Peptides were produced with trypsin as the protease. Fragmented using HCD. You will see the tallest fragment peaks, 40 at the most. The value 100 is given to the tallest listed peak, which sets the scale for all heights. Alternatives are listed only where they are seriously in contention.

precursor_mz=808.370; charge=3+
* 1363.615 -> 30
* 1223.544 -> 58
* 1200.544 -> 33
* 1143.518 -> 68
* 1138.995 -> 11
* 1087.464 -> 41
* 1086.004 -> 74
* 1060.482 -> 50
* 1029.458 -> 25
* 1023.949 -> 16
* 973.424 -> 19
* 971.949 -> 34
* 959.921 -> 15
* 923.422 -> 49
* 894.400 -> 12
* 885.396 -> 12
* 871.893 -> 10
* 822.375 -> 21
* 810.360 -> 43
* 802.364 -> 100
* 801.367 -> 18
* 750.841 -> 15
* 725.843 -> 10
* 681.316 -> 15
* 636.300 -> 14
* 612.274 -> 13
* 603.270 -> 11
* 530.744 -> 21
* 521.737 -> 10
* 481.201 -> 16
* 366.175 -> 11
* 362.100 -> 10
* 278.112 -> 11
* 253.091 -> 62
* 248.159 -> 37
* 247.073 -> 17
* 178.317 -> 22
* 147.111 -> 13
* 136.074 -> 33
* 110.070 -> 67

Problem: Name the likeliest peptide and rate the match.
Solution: HDLDSLEYNIYHTWMQETK
Match probability: 99%

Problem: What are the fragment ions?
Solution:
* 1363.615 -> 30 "b11"
* 1223.544 -> 58 "y9"
* 1200.544 -> 33 "b10"
* 1143.518 -> 68 "y18^2+"
* 1138.995 -> 11 "b18^2+"
* 1087.464 -> 41 "b9"
* 1086.004 -> 74 "y17^2+"
* 1060.482 -> 50 "y8"
* 1029.458 -> 25 "y16^2+"
* 1023.949 -> 16 "b16^2+"
* 973.424 -> 19 "b8"
* 971.949 -> 34 "y15^2+"
* 959.921 -> 15 "b15^2+"
* 923.422 -> 49 "y7"
* 894.400 -> 12 "b14^2+"
* 885.396 -> 12 "b14-18^2+"
* 871.893 -> 10 "y13^2+"
* 822.375 -> 21 "y6"
* 810.360 -> 43 "b7"
* 802.364 -> 100 "prec-18^3+"
* 801.367 -> 18 "b13^2+"
* 750.841 -> 15 "b12^2+"
* 725.843 -> 10 "y11^2+"
* 681.316 -> 15 "b6"
* 636.300 -> 14 "y5"
* 612.274 -> 13 "y9^2+"
* 603.270 -> 11 "y9-18^2+"
* 530.744 -> 21 "y8^2+"
* 521.737 -> 10 "y8-18^2+"
* 481.201 -> 16 "b4"
* 366.175 -> 11 "b3"
* 362.100 -> 10 "none"
* 278.112 -> 11 "int(YN)"
* 253.091 -> 62 "b2"
* 248.159 -> 37 "y2"
* 247.073 -> 17 "none"
* 178.317 -> 22 "none"
* 147.111 -> 13 "y1"
* 136.074 -> 33 "Y immonium"
* 110.070 -> 67 "H immonium"

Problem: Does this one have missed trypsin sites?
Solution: No site was missed.